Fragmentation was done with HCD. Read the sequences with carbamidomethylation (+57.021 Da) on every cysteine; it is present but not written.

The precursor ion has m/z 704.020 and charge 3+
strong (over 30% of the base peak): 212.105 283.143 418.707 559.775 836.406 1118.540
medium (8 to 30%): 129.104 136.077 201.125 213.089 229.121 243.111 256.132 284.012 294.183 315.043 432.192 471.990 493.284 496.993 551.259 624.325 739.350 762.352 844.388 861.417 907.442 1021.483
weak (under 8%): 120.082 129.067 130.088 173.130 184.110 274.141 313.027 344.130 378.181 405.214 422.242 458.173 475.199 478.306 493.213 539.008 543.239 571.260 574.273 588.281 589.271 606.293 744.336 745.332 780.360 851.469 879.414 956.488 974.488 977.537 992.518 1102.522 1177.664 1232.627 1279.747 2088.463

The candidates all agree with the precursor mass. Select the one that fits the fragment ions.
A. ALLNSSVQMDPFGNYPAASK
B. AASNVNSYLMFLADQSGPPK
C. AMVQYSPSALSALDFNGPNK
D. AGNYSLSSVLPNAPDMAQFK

The answer is AGNYSLSSVLPNAPDMAQFK, option D. b and y ions matched to peaks: 0 for A, 0 for B, 0 for C and 17 for D.

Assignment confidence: 0.99
Peak identities: 294.183 -> y2 | 422.242 -> y3 | 493.284 -> y4 | 624.325 -> y5 | 739.350 -> y6 | 836.406 -> y7 | 418.707 -> y7++ | 907.442 -> y8 | 1021.483 -> y9 | 1118.540 -> y10 | 559.775 -> y10++ | 129.067 -> b2 | 243.111 -> b3 | 493.213 -> b5 | 606.293 -> b6 | 780.360 -> b8 | 992.518 -> b10 | 129.104 -> y1-H2O | 130.088 -> y1-NH3 | 405.214 -> y3-NH3 | 551.259 -> y10-NH3++ | 475.199 -> b5-H2O | 588.281 -> b6-H2O | 589.271 -> b6-NH3 | 762.352 -> b8-H2O | 861.417 -> b9-H2O | 173.130 -> int SL-CO | 184.110 -> int PN-CO | 201.125 -> int SL | 212.105 -> int PN | 213.089 -> int PD | 256.132 -> int SSV-H2O | 274.141 -> int SSV | 283.143 -> int PNA | 344.130 -> int PDM | 120.082 -> imm(F) | 136.077 -> imm(Y)